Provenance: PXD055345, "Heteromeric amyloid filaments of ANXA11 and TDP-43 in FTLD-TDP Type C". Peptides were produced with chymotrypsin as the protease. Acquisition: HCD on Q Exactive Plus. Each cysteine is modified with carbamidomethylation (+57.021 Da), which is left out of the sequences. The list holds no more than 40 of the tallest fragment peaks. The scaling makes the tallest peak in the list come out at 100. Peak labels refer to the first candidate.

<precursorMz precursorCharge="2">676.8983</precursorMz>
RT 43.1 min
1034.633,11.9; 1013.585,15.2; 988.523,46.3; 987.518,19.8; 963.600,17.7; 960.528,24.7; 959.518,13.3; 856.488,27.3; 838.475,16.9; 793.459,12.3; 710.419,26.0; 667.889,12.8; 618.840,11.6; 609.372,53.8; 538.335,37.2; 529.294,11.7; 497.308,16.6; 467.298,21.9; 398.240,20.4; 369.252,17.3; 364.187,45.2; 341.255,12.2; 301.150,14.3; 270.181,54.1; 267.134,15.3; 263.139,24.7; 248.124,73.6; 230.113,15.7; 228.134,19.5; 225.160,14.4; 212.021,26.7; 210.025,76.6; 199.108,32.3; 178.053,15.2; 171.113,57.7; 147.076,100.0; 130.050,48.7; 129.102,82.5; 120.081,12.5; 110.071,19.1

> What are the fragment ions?
y1 = 147.076 | y2 = 248.124 | y9 = 856.488 | b2 = 171.113 | b3 = 270.181 | b4 = 369.252 | b5 = 497.308 | b10 = 963.600 | b11 = 1034.633 | y1-NH3 = 130.050 | y2-H2O = 230.113 | y3-H2O = 301.150 | y9-H2O = 838.475 | a4 = 341.255 | parent-H2O++ = 667.889 | int(VQ) = 228.134 | int(AVVQ) = 398.240 | int(PKAAV) = 467.298 | int(PKAAVA) = 538.335

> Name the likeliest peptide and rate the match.
VAVVQPKAAVAATQ [confident]